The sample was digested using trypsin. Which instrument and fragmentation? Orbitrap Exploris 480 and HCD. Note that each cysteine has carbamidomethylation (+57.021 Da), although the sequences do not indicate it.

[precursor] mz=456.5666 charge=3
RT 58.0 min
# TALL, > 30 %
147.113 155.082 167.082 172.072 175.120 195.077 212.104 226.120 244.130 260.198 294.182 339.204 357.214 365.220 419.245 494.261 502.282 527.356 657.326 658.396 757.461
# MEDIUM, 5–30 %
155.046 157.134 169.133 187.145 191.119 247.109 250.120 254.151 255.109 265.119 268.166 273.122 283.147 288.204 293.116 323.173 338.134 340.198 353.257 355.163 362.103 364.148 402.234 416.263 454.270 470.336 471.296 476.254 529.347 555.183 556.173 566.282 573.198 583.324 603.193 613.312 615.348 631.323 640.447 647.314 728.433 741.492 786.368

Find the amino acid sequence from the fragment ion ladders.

Neutral mass 1366.678 Da (precursor m/z 456.5666, 3+).

y ions, from the C-terminus, starting at water plus a proton (19.018):
y1 147.113: +128.095 = K
y2 294.182: +147.069 = F
y3 365.220: +71.038 = A
y4 494.261: +129.041 = E
y5 657.326: +163.065 = Y
y6 786.368: +129.042 = E
How far from the last y ion to MH+? 581.32 = an open gap

b series, read from the N-terminus, starting from a proton (1.007):
b2 244.130: +243.123 = a mass that would fit D + K, or R + S
b3 357.214: +113.084 = L/I
b4 454.270: +97.056 = P

Joining the ladders at b 454.270 and y 786.368: 128.05 = Q

From these steps alone: [243.123]LPQEYEAFK. Read L as L or I.

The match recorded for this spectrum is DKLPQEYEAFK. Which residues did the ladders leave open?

The gap of 243.123 is DK, calculated 243.122.
Peptide mass: 1366.677 Da (calculated).

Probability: 99%
Identified fragments: [(147.113, "y1 +K"), (294.182, "y2 +F"), (365.220, "y3 +A"), (494.261, "y4 +E"), (657.326, "y5 +Y"), (786.368, "y6 +E"), (244.130, "b2 +DK"), (357.214, "b3 +L"), (454.270, "b4 +P"), (476.254, "y4-H2O"), (226.120, "b2-H2O"), (339.204, "b3-H2O"), (355.163, "PQE internal")]